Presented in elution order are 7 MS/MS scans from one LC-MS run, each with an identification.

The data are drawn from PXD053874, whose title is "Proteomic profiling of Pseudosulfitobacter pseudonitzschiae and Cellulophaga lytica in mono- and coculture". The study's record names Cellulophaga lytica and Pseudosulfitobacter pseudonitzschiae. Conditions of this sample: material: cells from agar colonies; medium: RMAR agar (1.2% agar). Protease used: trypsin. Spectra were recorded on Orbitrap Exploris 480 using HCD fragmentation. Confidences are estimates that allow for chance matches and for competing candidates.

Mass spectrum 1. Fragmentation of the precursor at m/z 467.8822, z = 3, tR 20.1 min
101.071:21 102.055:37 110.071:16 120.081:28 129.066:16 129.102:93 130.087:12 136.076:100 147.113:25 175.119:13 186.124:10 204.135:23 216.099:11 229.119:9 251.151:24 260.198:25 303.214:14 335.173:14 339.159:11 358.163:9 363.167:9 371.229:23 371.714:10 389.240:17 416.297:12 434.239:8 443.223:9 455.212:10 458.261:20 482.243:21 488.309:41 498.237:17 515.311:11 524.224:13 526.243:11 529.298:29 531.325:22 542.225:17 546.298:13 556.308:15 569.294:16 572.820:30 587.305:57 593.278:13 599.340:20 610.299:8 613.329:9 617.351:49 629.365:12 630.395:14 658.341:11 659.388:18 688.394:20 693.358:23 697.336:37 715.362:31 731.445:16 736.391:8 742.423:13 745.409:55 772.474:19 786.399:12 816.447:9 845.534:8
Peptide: LHGM(+15.99)SYSQFMGK
Posterior probability: 99%
Mods: oxidation on M4
Explained intensity: 35%
Observed mass: 1400.625 Da
Interpreted peaks:
136.076 → Imm-Y
129.102 → y1-H2O
697.336 → y6
120.081 → Imm-F
147.113 → y1
251.151 → b2
204.135 → y2
482.243 → y4
101.071 → Imm-Q
110.071 → Imm-H
335.173 → y3
524.224 → b5-H2O
593.278 → y5-NH3
130.087 → y1-NH3
455.212 → b4
186.124 → y2-H2O
363.167 → int SQF
610.299 → y5
Likely co-fragmented peptide: KSLEEAGAEVELK, charge 3, m/z 468.25; its peaks: y2 260.198, y3 389.240, b4 458.261, y4 488.309, b5 587.305, y5 617.351, b6 658.341, b7 715.362, y7 745.409, b8 786.399, y8 816.447

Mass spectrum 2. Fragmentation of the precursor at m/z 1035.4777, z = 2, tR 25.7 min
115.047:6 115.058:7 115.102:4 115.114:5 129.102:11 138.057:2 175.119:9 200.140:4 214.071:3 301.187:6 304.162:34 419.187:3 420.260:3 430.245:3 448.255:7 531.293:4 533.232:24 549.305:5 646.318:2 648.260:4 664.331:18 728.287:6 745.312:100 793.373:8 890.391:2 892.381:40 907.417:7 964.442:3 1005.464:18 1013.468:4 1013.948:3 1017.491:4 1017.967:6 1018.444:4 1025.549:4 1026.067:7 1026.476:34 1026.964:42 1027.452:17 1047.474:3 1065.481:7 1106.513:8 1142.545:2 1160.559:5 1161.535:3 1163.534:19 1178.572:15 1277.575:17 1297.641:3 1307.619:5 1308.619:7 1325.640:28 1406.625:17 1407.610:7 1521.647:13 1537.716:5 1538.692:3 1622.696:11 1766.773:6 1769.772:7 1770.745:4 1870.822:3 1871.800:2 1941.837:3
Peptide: KATFTDENGTLFPDNDER
Posterior probability: 99%
Mods: none
Explained intensity: 84%
Observed mass: 2068.941 Da
Interpreted peaks:
745.312 → y6
1026.964 → precursor-NH3^2+
892.381 → y7
1026.476 → precursor-H2O^2+
304.162 → y2
1325.640 → b12
533.232 → y4
1163.534 → y10
1005.464 → y8
664.331 → b6
1406.625 → y12
1277.575 → y11
1178.572 → b11
1521.647 → y13
1622.696 → y14
175.119 → y1
793.373 → b7
1106.513 → y9
907.417 → b8
448.255 → b4
1065.481 → b10
1769.772 → y15
1308.619 → b12-NH3
301.187 → b3
728.287 → y6-NH3
1307.619 → b12-H2O
549.305 → b5
1537.716 → b14
1160.559 → b11-H2O
200.140 → b2
531.293 → b5-H2O
648.260 → y5
420.260 → a4
1161.535 → b11-NH3
964.442 → b9
1870.822 → y16
1297.641 → a12
419.187 → y3
430.245 → b4-H2O
1941.837 → y17
1047.474 → b10-H2O
646.318 → b6-H2O
890.391 → b8-NH3

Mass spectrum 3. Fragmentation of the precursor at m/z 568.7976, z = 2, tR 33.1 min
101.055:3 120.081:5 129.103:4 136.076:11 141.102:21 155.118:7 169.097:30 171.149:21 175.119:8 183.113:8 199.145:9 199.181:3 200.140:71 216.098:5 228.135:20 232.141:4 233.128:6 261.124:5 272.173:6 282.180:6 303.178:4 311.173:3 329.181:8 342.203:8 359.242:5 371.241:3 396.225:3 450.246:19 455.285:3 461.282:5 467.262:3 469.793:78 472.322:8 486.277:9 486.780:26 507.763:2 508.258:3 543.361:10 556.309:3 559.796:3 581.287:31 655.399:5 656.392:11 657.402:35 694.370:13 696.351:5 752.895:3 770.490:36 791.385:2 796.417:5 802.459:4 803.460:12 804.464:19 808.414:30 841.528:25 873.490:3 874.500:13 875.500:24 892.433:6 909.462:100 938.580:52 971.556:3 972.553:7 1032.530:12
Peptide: NITNLMFAGR
Posterior probability: 99%
Mods: none
Explained intensity: 36%
Observed mass: 1135.581 Da
Interpreted peaks:
909.462 → y8
200.140 → a2
581.287 → y5
808.414 → y7
228.135 → b2
450.246 → y4
694.370 → y6
175.119 → y1
329.181 → b3
892.433 → y8-NH3
120.081 → Imm-F
303.178 → y3
232.141 → y2
311.173 → b3-H2O
556.309 → b5
559.796 → precursor-H2O^2+
791.385 → y7-NH3
Likely co-fragmented peptide: VVPALNAIALR, charge 2, m/z 568.86; its peaks: b2 199.145, y3 359.242, y4 472.322, y5 543.361, y6 657.402, y7 770.490, y8 841.528, y9 938.580

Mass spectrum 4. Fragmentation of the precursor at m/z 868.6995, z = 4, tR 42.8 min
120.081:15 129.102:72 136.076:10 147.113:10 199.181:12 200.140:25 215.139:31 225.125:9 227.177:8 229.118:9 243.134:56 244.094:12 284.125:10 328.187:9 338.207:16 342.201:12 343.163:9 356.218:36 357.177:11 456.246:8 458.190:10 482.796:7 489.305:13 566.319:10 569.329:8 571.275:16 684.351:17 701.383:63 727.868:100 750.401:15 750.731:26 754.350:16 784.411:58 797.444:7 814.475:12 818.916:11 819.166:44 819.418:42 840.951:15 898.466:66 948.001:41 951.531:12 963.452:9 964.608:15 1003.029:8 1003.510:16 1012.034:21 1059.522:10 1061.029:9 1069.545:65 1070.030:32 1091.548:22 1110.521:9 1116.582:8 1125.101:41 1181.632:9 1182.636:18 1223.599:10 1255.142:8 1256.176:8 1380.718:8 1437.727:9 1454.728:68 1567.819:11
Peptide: AKPDATESYFLPELLKEDDDMVYAKQLLTK
Posterior probability: 90%
Mods: none
Explained intensity: 24%
Observed mass: 3470.769 Da
Interpreted peaks:
129.102 → y1-H2O
1125.101 → y19^2+
750.731 → y19^3+ isotope
200.140 → b2
1091.548 → y28^3+
1012.034 → y17^2+
120.081 → Imm-F
750.401 → y19^3+
818.916 → y28^4+
357.177 → b7^2+
136.076 → Imm-Y
147.113 → y1
1223.599 → b11
1181.632 → y20^2+
1110.521 → b10
963.452 → b9
1116.582 → y19-NH3^2+
1003.029 → y17-H2O^2+
482.796 → y8^2+
Likely co-fragmented peptide: ELLLDQVDILPENYHIPDGTLAK, charge 3, m/z 869.46; its peaks: b2 243.134, b3 356.218, y5 489.305, y7 701.383, y9 951.531, y13 1454.728, y14 1567.819

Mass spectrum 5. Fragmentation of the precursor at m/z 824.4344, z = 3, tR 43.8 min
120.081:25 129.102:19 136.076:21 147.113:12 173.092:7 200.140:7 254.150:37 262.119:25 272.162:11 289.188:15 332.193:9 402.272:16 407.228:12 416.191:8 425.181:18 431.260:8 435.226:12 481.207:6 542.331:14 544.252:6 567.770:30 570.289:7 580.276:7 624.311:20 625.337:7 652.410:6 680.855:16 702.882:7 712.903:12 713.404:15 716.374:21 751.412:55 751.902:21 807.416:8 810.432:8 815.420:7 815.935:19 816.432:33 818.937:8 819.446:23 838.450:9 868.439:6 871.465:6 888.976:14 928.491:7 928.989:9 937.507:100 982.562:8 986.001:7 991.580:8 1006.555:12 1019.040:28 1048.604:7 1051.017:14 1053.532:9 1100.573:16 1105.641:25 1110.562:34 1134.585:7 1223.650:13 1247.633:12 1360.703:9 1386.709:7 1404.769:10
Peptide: ATVYYPTGGNEAIKYAIDIVQGK
Posterior probability: 99%
Mods: none
Explained intensity: 36%
Observed mass: 2470.281 Da
Interpreted peaks:
937.507 → y18^2+
254.150 → b3-H2O
1019.040 → y19^2+
136.076 → Imm-Y
129.102 → y1-H2O
1100.573 → y20^2+
888.976 → y17^2+
435.226 → b4
1006.555 → y9
147.113 → y1
407.228 → a4
272.162 → b3
332.193 → y3
928.989 → y18-NH3^2+
838.450 → y16^2+
431.260 → y4
1134.585 → b21^2+
928.491 → y18-H2O^2+
173.092 → b2
580.276 → b5-H2O

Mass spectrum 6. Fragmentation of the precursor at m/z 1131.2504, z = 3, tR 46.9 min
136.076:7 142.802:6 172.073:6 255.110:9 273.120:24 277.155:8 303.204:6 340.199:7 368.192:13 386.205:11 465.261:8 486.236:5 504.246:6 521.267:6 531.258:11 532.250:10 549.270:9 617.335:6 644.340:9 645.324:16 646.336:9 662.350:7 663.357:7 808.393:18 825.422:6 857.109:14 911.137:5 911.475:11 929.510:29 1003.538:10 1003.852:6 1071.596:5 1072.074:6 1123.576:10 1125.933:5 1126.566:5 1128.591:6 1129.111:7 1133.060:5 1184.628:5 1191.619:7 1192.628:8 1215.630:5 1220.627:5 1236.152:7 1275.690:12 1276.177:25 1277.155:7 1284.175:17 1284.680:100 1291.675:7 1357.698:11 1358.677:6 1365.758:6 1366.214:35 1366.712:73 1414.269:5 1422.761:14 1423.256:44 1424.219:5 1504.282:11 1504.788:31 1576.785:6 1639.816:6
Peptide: GNTLYLYPSQNHTGSLLLEVFDGIQRGDGVK
Posterior probability: 90%
Mods: none
Explained intensity: 28%
Observed mass: 3390.729 Da
Interpreted peaks:
929.510 → y9
273.120 → b3
808.393 → b7-NH3
1284.175 → y24^2+
645.324 → b6-NH3
368.192 → b4-H2O
386.205 → b4
531.258 → b5-H2O
532.250 → b5-NH3
549.270 → b5
255.110 → b3-H2O
644.340 → b6-H2O
465.261 → y9^2+
1192.628 → y11 isotope
1191.619 → y11
662.350 → b6
136.076 → Imm-Y
825.422 → b7
172.073 → b2
303.204 → y3

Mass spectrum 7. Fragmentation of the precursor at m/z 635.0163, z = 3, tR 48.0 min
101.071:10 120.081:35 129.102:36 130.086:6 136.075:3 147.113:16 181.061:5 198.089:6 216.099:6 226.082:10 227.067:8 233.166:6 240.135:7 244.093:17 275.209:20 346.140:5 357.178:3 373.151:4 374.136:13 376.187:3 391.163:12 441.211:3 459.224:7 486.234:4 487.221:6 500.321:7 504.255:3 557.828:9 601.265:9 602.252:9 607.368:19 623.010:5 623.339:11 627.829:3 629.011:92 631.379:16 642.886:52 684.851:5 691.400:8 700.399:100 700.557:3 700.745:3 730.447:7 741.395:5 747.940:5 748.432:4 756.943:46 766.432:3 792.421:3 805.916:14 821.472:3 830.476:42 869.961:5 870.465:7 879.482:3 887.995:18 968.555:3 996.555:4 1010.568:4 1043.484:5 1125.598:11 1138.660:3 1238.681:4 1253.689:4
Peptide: QDFLDAVDRIVGGLEKK
Posterior probability: 99%
Mods: none
Explained intensity: 87%
Observed mass: 1902.027 Da
Interpreted peaks:
700.399 → y13^2+
629.011 → precursor-H2O^3+
642.886 → y12^2+
756.943 → y14^2+
830.476 → y15^2+
129.102 → y1-H2O
120.081 → Imm-F
275.209 → y2
607.368 → y11^2+
887.995 → y16^2+
244.093 → b2
631.379 → y6
147.113 → y1
805.916 → b15-H2O^2+
374.136 → b3-NH3
391.163 → b3
226.082 → b2-H2O
101.071 → a1
557.828 → y10^2+
601.265 → b5-H2O
602.252 → b5-NH3
691.400 → y13-H2O^2+
227.067 → b2-NH3
500.321 → y9^2+
730.447 → y7
870.465 → b16-H2O^2+ isotope
130.086 → y1-NH3
487.221 → b4-NH3
216.099 → a2
684.851 → b13-H2O^2+
869.961 → b16-H2O^2+
747.940 → y14-H2O^2+
741.395 → b14-H2O^2+
1043.484 → b9-NH3
373.151 → b3-H2O
486.234 → b4-H2O
748.432 → y14-NH3^2+
357.178 → int GGLE
627.829 → b11-H2O^2+
376.187 → int DFL
821.472 → y15-H2O^2+
879.482 → y16-NH3^2+